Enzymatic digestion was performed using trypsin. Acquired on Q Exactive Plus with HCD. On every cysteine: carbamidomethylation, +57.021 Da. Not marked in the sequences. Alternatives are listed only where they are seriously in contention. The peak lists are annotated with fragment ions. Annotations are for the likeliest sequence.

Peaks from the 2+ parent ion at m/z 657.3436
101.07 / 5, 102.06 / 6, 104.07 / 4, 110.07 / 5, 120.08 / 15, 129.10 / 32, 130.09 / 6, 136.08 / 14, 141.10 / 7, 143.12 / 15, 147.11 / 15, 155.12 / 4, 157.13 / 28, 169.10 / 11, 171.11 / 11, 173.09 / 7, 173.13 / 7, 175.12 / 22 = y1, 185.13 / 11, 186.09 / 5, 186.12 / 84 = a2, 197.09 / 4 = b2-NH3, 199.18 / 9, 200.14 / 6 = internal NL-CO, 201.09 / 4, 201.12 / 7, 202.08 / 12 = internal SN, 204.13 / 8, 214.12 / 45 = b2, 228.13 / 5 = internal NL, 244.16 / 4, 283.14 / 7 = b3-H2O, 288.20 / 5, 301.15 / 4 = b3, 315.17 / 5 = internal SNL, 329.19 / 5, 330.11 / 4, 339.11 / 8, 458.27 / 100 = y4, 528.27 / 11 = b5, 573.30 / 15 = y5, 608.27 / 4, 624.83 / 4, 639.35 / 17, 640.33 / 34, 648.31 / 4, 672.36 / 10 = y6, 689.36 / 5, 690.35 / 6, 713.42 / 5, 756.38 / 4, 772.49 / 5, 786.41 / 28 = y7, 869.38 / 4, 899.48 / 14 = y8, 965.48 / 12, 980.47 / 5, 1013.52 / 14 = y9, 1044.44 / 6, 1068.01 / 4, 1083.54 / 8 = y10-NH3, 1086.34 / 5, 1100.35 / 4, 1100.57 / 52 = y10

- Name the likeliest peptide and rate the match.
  {"NVSNLNVDPSVR": "99%"}

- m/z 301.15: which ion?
  The identity of the m/z 301.15 peak is b3: the first 3 residues (NVS), charge 1+.

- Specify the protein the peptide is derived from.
  Serine/threonine-protein phosphatase 2A 55 kDa regulatory subunit B (AXG93_1054s1300, A0A176WPA0), residues 154 to 165; number of other genes with the same peptide: 1.

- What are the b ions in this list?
  b2, b3 and b5.